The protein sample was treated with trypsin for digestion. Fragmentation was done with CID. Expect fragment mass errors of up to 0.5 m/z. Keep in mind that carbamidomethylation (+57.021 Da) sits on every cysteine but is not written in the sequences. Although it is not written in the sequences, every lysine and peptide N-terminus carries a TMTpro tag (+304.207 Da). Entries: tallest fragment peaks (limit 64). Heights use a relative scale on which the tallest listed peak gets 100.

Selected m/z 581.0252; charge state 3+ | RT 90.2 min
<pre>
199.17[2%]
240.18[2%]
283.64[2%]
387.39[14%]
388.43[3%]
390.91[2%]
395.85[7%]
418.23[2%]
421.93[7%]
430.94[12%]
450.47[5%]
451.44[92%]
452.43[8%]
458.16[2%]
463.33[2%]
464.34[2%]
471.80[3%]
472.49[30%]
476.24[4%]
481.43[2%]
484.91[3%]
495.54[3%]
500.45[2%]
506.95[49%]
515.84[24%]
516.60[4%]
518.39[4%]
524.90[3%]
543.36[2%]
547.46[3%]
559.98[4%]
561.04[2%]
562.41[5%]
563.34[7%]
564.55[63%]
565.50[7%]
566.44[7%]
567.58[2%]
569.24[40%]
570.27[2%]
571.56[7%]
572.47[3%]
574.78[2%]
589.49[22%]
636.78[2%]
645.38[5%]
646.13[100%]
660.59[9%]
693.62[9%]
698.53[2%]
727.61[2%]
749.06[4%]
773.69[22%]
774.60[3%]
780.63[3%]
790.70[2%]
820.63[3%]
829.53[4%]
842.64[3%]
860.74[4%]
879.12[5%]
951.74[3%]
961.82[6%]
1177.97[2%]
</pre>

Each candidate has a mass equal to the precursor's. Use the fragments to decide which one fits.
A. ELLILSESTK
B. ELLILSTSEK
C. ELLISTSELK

Best fit: C
Ion matches (b and y): 5 for A, 5 for B and 12 for C.

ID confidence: 99%
Fragment annotation:
  387.39 b4²⁺
  421.93 b5-H2O²⁺
  430.94 b5²⁺
  451.44 y1
  452.43 y1 isotope
  472.49 b6-H2O²⁺
  481.43 b6²⁺
  484.91 y6²⁺
  515.84 b7-H2O²⁺
  547.46 b2
  564.55 y2
  565.50 y2 isotope
  646.13 b9²⁺
  660.59 b3
  693.62 y3
  773.69 b4
  774.60 b4 isotope
  780.63 y4
  842.64 b5-H2O
  860.74 b5
  961.82 b6